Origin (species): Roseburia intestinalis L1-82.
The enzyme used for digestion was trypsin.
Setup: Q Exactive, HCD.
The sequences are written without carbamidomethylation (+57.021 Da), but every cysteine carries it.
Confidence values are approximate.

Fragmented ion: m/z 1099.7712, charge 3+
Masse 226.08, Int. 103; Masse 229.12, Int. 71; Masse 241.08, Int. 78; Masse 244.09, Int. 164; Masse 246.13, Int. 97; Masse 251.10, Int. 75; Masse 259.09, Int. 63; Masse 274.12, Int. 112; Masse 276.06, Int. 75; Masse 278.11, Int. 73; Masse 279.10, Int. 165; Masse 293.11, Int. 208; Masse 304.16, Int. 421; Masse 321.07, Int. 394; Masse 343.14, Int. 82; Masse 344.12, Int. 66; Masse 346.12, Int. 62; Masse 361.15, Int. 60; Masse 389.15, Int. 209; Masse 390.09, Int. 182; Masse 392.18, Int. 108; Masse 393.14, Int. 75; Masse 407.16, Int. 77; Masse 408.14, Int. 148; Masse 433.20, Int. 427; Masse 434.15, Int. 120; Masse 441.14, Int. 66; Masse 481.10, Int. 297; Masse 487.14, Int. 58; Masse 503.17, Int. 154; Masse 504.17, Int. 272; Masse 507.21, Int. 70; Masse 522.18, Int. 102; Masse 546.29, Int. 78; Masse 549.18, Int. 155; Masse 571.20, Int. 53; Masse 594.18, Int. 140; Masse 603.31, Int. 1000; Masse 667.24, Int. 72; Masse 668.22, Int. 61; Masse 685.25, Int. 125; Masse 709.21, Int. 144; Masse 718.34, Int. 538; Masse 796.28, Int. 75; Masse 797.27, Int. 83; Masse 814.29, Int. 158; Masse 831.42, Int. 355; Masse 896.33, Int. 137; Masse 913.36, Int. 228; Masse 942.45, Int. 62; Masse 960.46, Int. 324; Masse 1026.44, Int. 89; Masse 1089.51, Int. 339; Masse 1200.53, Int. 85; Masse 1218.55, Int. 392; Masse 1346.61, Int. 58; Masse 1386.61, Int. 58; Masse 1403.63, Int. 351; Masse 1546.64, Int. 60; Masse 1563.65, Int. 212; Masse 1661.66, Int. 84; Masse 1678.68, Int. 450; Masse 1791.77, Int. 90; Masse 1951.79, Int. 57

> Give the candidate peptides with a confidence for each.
{"ENYDYEVICCCIDCGQEEELDGLEER": "99%"}

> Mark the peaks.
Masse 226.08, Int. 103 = b2-H2O; Masse 229.12, Int. 71 = internal EV; Masse 241.08, Int. 78 = internal EE-H2O; Masse 244.09, Int. 164 = b2; Masse 246.13, Int. 97 = internal IC-CO; Masse 251.10, Int. 75 = internal YD-CO; Masse 259.09, Int. 63 = internal EE; Masse 274.12, Int. 112 = internal IC; Masse 276.06, Int. 75 = internal DC; Masse 278.11, Int. 73 = internal NY; Masse 279.10, Int. 165 = internal YD; Masse 293.11, Int. 208 = internal YE; Masse 304.16, Int. 421 = y2; Masse 321.07, Int. 394 = internal CC; Masse 343.14, Int. 82 = ?; Masse 344.12, Int. 66 = ?; Masse 346.12, Int. 62 = internal CGQ; Masse 361.15, Int. 60 = ?; Masse 389.15, Int. 209 = b3-H2O; Masse 390.09, Int. 182 = ?; Masse 392.18, Int. 108 = internal YEV; Masse 393.14, Int. 75 = internal NYD; Masse 407.16, Int. 77 = b3; Masse 408.14, Int. 148 = internal DYE; Masse 433.20, Int. 427 = y3; Masse 434.15, Int. 120 = internal ICC; Masse 441.14, Int. 66 = ?; Masse 481.10, Int. 297 = internal CCC; Masse 487.14, Int. 58 = ?; Masse 503.17, Int. 154 = ?; Masse 504.17, Int. 272 = b4-H2O; Masse 507.21, Int. 70 = internal DYEV; Masse 522.18, Int. 102 = b4; Masse 546.29, Int. 78 = y4; Masse 549.18, Int. 155 = internal CCID; Masse 571.20, Int. 53 = internal YDYE; Masse 594.18, Int. 140 = internal ICCC; Masse 603.31, Int. 1000 = y5; Masse 667.24, Int. 72 = b5-H2O; Masse 668.22, Int. 61 = b5-NH3; Masse 685.25, Int. 125 = b5; Masse 709.21, Int. 144 = ?; Masse 718.34, Int. 538 = y6; Masse 796.28, Int. 75 = b6-H2O; Masse 797.27, Int. 83 = b6-NH3; Masse 814.29, Int. 158 = b6; Masse 831.42, Int. 355 = y7; Masse 896.33, Int. 137 = b7-NH3; Masse 913.36, Int. 228 = b7; Masse 942.45, Int. 62 = y8-H2O; Masse 960.46, Int. 324 = y8; Masse 1026.44, Int. 89 = b8; Masse 1089.51, Int. 339 = y9; Masse 1200.53, Int. 85 = y10-H2O; Masse 1218.55, Int. 392 = y10; Masse 1346.61, Int. 58 = y11; Masse 1386.61, Int. 58 = y12-NH3; Masse 1403.63, Int. 351 = y12; Masse 1546.64, Int. 60 = y13-NH3; Masse 1563.65, Int. 212 = y13; Masse 1661.66, Int. 84 = y14-NH3; Masse 1678.68, Int. 450 = y14; Masse 1791.77, Int. 90 = y15; Masse 1951.79, Int. 57 = y16

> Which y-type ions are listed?
y2, y3, y4, y5, y6, y7, y8, y9, y10, y11, y12, y13, y14, y15 and y16.

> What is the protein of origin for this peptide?
Argininosuccinate synthase (argG, C7GEI5), residues 24 to 49.

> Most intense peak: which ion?
m/z 603.31 is identified as y5, representing the last 5 residues (GLEER), charge 1+.

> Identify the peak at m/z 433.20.
The ion y3 gives the peak at m/z 433.20; it corresponds to the last 3 residues (EER), charge 1+.